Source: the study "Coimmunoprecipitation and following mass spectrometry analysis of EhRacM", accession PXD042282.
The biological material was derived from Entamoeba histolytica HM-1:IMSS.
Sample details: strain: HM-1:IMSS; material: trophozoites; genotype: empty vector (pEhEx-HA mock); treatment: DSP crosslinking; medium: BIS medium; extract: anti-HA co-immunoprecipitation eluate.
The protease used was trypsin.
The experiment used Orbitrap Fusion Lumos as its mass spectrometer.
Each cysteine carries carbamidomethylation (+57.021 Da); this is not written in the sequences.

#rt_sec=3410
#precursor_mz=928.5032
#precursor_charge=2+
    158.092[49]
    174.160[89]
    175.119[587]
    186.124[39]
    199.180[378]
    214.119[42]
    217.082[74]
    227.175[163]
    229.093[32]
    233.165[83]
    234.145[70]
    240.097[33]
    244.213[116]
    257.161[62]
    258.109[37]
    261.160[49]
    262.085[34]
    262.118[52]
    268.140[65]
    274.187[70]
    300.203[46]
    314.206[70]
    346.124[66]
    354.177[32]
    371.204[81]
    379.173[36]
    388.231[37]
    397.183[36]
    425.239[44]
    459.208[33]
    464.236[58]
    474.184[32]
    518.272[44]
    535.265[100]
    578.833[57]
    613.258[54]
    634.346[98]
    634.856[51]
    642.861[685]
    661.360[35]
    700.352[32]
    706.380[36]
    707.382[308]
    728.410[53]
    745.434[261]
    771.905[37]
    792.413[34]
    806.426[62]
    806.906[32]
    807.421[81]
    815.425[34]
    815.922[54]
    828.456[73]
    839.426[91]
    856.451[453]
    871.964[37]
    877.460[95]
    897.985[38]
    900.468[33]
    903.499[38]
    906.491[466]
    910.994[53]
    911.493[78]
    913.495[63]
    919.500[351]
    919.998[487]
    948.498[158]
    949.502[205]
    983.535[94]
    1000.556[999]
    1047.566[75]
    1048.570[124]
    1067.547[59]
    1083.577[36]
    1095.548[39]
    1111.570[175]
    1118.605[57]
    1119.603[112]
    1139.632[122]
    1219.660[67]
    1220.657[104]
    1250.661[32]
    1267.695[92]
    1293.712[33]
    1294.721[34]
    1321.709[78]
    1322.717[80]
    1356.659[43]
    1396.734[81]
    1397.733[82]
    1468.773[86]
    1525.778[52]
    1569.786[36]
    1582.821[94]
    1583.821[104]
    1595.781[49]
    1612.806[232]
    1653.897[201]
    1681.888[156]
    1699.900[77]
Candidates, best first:
#1 IISEEQRPGTPLFNVR: confident
Modifications: none
Formula: C82H134N24O25
Monoisotopic mass: 1854.9952 Da
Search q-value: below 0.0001
Precursor neutral mass: 1854.992 Da
Residues the ladder does not order: G9-T10, P11-L12
Peaks accounted for: y9 1000.556, y11 2+ 642.861, y1 175.119, precursor-NH3 2+ 919.998, b7 856.451, a2 199.180, precursor-H2O 2+ 919.500, y12 2+ 707.382, y6 745.434, y14-NH3 1612.806, a15 1653.897, b10 1111.570, b2 227.175, b15 1681.888, y10-NH3 1139.632, b14 M+1 1583.821, y11-NH3 2+ 634.346, b14 1582.821, y9-NH3 983.535, y11-NH3 1267.695, b7-NH3 839.426, b13 1468.773, y12-NH3 M+1 1397.733, y3-NH3 371.204, y12-NH3 1396.734, b12 M+1 1322.717, b12 1321.709, int(SE) 217.082, a7 828.456, b3 314.206, y2 274.187, int(SEE) 346.124, y2-NH3 257.161, y10 2+ 578.833, y14 2+ M+1 815.922, y6-NH3 728.410, int(FN) 262.118, y13-NH3 1525.778, y1-NH3 158.092, y4-NH3 518.272, b4-H2O 425.239, int(NV) 214.119, int(NV-CO) 186.124, y8 903.499, y15 2+ 871.964, y13 2+ 771.905, y3 388.231, int(EQ) 258.109, a10 1083.577, b12 2+ 661.360, a12 M+1 1294.721, y14 2+ 815.425, a12 1293.712, int(ISEE) 459.208, int(EQ-H2O) 240.097, int(SEEQ) 474.184, y14-NH3 2+ 806.906, b6 700.352
Further peaks fit a co-eluting peptide: IFNNM(ox)TAVAATAVATESK [z=2] - y2 234.145, b2 261.160, y4 464.236, y8 806.426, y9 877.460, y10 948.498, y11 1047.566, y12 1118.605